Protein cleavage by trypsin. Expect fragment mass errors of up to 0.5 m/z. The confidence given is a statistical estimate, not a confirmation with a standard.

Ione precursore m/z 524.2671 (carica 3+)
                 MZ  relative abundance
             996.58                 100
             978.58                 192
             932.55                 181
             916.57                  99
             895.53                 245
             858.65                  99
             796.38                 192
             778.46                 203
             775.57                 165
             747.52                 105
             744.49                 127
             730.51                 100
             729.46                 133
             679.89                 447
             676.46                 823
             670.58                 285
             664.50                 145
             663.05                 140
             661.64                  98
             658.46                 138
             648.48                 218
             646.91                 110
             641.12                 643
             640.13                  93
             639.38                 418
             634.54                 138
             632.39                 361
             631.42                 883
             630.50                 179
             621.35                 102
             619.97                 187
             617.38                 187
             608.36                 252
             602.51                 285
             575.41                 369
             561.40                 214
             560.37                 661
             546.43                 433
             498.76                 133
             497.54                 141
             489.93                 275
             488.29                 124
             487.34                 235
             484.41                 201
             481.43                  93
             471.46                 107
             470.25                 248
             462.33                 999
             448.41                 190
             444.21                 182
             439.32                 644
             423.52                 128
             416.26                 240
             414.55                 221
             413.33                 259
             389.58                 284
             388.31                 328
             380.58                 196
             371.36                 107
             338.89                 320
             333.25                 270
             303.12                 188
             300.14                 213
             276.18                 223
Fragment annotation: y3 +TGR at 333.25 | y4 +E at 462.33 | y5 +L at 575.41 | y6 +T at 676.46 | y6++ at 338.89 | y7 +V at 775.57 | y7++ at 388.31 | y10++ +QST at 546.43 | y12++ +FG at 648.48 | b2 +FQ at 276.18 | b5 +FGQ at 608.36 | b7 +ST at 796.38 | b8 +V at 895.53 | b8++ at 448.41 | b9 +T at 996.58 | b11++ +LE at 619.97 | b12++ +T at 670.58 | y6-H2O at 658.46 | b7-H2O at 778.46 | b9-H2O at 978.58 | b9-H2O++ at 489.93
Rank 1: FQFGQSTVTLETGR - confident, 99%
Modifications: none; Precursor error: +0.5 ppm; Intensity explained: 39%; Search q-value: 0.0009; Order taken from the database: F1-Q2, F3-G4, S6-T7, G13-R14